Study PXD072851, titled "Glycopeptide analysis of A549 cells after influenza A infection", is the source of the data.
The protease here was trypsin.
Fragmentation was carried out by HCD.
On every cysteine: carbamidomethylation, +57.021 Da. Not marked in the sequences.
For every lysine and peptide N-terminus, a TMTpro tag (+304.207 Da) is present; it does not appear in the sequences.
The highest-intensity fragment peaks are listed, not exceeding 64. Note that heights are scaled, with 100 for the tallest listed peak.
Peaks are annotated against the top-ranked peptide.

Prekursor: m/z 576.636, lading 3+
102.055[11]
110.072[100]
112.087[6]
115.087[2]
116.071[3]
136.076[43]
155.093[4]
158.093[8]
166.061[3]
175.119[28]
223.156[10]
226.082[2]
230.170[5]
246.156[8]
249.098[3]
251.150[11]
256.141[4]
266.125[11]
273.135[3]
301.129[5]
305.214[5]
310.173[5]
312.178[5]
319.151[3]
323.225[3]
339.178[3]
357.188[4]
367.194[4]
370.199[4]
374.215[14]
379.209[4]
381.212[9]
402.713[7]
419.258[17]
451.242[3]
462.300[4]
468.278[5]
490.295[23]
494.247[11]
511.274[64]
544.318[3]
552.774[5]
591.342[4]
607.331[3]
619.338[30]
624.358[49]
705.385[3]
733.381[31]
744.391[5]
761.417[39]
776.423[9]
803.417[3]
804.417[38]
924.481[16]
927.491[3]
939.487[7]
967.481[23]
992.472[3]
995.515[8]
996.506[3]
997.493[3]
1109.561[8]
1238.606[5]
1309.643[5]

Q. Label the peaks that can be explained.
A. 102.055 Imm-E; 110.072 Imm-H; 112.087 Imm-R-NH3; 136.076 Imm-Y; 158.093 y_1-NH3; 175.119 y_1; 223.156 HI-CO internal; 246.156 y_2; 251.150 HI internal; 256.141 y_4++; 266.125 HQ internal; 273.135 YH-CO internal; 301.129 YH internal; 305.214 cleaved tag; 357.188 y_3-NH3; 374.215 y_3; 379.209 IHQ internal; 381.212 y_6++; 419.258 b_1; 462.300 a_2; 490.295 b_2; 494.247 y_4-NH3; 511.274 y_4; 552.774 b_7++; 591.342 a_3; 607.331 y_5-NH3; 619.338 b_3; 624.358 y_5; 705.385 a_4; 733.381 b_4; 744.391 y_6-NH3; 761.417 y_6; 776.423 a_5; 804.417 b_5; 924.481 y_7; 939.487 a_6; 967.481 b_6; 995.515 y_8; 1109.561 y_9; 1238.606 y_10; 1309.643 y_11

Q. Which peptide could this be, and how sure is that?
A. NAENAYHIHQAR - 99%

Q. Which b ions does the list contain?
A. b1, b2, b3, b4, b5, b6 and b7.

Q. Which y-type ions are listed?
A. y1, y2, y3, y4, y5, y6, y7, y8, y9, y10 and y11.

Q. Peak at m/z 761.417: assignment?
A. Peak at m/z 761.417, assigned y_6: the last 6 residues (HIHQAR), charge 1+.